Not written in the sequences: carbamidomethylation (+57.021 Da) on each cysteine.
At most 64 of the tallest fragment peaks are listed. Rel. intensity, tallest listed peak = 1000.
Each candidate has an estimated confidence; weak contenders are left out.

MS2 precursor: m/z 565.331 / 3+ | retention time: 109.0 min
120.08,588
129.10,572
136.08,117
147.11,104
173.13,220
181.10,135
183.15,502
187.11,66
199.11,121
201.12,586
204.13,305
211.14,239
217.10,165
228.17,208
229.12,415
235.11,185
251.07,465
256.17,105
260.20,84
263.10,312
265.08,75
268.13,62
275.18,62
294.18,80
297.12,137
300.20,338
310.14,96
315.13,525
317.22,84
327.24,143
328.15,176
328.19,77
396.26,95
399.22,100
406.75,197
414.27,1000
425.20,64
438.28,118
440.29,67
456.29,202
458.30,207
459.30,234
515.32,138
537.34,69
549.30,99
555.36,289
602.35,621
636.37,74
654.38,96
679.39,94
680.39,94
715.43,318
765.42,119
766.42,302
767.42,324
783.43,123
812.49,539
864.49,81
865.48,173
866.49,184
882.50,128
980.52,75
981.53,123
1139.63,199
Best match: VEVKVPTEPLSTPLGK - confident, 99%
Formula: C77H132N18O24; Calculated monoisotopic mass: 1692.9662 Da; Matched intensity: 61%; From protein: V-set and immunoglobulin domain-containing protein 2 (VSIG2, Q96IQ7); Species: Homo sapiens; Measured neutral mass: 1692.971 Da; Order taken from the database: V1-E2, P6-E8
Assigned peaks:
147.11 → y1
204.13 → y2
317.22 → y3
414.27 → y4
515.32 → y5
602.35 → y6
715.43 → y7
812.49 → y8
406.75 → y8++
1139.63 → y11
229.12 → b2
328.19 → b3
456.29 → b4
555.36 → b5
882.50 → b8
129.10 → y1-H2O
187.11 → y2-NH3
396.26 → y4-H2O
438.28 → b4-H2O
537.34 → b5-H2O
864.49 → b8-H2O
865.48 → b8-NH3
201.12 → a2
300.20 → a3
181.10 → int(PT-H2O)
183.15 → int(PL-CO)
199.11 → int(PT)
211.14 → int(PL)
228.17 → int(VK)
310.14 → int(PTE-H2O)
327.24 → int(VKV)
328.15 → int(PTE)
399.22 → int(PLST)
425.20 → int(PTEP)

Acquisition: The biological material was derived from Homo sapiens. The sample: material: colon mucosa biopsy; clinical group: rheumatoid arthritis, gastrointestinal healthy; method: label-free LC-MS/MS, Q Exactive Plus, positive DDA. Fragmentation mode: HCD.